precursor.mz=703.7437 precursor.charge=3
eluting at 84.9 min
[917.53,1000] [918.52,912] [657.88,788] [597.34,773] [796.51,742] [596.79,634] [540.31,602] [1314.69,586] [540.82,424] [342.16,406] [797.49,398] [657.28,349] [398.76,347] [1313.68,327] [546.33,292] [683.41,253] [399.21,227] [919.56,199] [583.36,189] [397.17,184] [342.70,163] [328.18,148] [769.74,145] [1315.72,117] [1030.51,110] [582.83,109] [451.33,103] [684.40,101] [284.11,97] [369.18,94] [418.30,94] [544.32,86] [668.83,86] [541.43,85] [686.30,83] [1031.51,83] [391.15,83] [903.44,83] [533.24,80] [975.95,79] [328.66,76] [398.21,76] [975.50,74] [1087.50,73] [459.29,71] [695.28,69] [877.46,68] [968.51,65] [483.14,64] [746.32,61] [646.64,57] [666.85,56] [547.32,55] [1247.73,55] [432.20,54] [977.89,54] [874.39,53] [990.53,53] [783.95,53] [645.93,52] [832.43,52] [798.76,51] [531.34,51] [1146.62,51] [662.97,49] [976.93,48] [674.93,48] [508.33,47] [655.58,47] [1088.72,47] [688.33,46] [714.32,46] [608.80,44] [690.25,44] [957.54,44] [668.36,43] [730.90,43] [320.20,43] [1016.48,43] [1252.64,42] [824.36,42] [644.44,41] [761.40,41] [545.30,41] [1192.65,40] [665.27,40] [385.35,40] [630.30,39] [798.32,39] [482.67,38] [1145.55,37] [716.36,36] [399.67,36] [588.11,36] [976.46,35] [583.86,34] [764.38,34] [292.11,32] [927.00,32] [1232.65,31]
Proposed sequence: (tmtpro)-LAGHLPADIPLYGLQAR (high)
Formula: C91[13C]7H158N24[15N]2O25
Calculated mass: 2108.2067 Da
Precursor mass error: +1.2 ppm
Source protein: Siderophore biosynthesis non-ribosomal peptide synthetase modules, Bacillibactin synthetase component F (KY5_0303c, A0A291Q0R2)
Precursor neutral mass: 2108.209 Da
Order not shown by the fragments: A2-G3, P10-Y12, G13-R17
Labelled peaks: 917.53 is y8 | 597.34 is b9++ | 796.51 is b5 | 540.31 is b8++ | 342.16 is b4++ | 797.49 is b5 isotope | 657.28 is y12++ | 398.76 is b5++ | 1313.68 is y12 | 546.33 is b3 | 683.41 is b4 | 1030.51 is y9 | 684.40 is b4 isotope | 418.30 is b1 | 544.32 is y5 | 1031.51 is y9 isotope | 459.29 is y8++ | 547.32 is b3 isotope | 608.80 is y11++ | 545.30 is y5 isotope | 1192.65 is b9 | 1145.55 is y10

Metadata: Sample from Streptomyces formicae. Experimental condition: material: whole-cell biomass; medium: SFM agar; time: 5 days growth. Peptides were produced with trypsin as the protease. The fragmentation method was CID, and the measurements were made on Orbitrap Eclipse. The fragment scans are low resolution (about ±0.5 m/z).